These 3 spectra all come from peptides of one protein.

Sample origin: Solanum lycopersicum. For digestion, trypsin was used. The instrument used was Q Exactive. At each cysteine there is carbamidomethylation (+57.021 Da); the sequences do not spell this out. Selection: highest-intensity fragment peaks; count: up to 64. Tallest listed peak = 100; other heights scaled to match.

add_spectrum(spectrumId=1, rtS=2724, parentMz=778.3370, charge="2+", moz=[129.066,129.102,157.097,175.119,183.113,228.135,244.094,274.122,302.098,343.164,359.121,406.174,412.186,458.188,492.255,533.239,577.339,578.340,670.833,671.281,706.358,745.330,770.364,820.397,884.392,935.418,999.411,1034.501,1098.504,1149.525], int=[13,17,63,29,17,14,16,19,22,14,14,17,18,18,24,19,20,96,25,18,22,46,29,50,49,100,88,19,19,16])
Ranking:
* VGADDVDNVDM[Oxidation]AYR (prob. 0.99)
Ions assigned: a2 (129.102), b2 (157.097), y1 (175.119), b3 (228.135), int(GAD) (244.094), int(ADD) (302.098), b4 (343.164), int(GADD) (359.121), b5 (458.188), y4-CH4SO (492.255), y5 (671.281), y6-CH4SO (706.358), y6 (770.364), y7-CH4SO (820.397), y7 (884.392), y8-CH4SO (935.418), y8 (999.411), y9 (1098.504), y10-CH4SO (1149.525)

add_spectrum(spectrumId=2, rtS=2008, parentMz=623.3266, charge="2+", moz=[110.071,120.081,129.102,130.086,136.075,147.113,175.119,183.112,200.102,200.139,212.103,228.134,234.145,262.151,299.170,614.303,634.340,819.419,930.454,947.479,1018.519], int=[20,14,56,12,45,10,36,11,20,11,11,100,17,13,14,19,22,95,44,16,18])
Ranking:
* GGLAQGQATDISK (prob. 0.99)
Ions assigned: y1-H2O (129.102), y1-NH3 (130.086), y1 (147.113), int(AQ) (200.102), a3 (200.139), b3 (228.134), y2 (234.145), b4 (299.170), y6 (634.340), y8 (819.419), y9-NH3 (930.454), y9 (947.479), y10 (1018.519)

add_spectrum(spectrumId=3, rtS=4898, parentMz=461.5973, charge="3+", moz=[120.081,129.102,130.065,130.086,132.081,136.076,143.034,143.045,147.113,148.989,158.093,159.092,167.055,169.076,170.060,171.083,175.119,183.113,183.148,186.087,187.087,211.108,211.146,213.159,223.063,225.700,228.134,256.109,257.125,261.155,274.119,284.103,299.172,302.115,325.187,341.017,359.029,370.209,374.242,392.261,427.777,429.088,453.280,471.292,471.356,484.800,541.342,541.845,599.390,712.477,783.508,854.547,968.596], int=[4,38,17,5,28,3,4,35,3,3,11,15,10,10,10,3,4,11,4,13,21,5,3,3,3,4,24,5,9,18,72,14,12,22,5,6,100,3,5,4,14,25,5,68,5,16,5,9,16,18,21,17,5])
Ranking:
* DWLNAALKPLGGK (prob. 0.99)
Ions assigned: y1-H2O (129.102), y1-NH3 (130.086), y1 (147.113), int(NA-CO) (158.093), imm(W) (159.092), int(PL-CO) (183.148), int(NA) (186.087), int(PL) (211.146), int(LN) (228.134), int(NAA) (257.125), y3 (261.155), a2 (274.119), b2-H2O (284.103), int(LNA) (299.172), b2 (302.115), int(PLGG) (325.187), int(LNAA) (370.209), y4 (374.242), y8++ (392.261), y9++ (427.777), y5 (471.292), y10++ (484.800), y11++ (541.342), y6 (599.390), y7 (712.477), y8 (783.508), y9 (854.547), y10 (968.596)

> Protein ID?
Alanine--tRNA ligase (A0A3Q7FN98).

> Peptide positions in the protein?
VGADDVDNVDMAYR (174-187), DWLNAALKPLGGK (799-811), GGLAQGQATDISK (817-829).

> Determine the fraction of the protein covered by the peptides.
Of the 846 residues in the protein, the peptides cover 40, or 5%.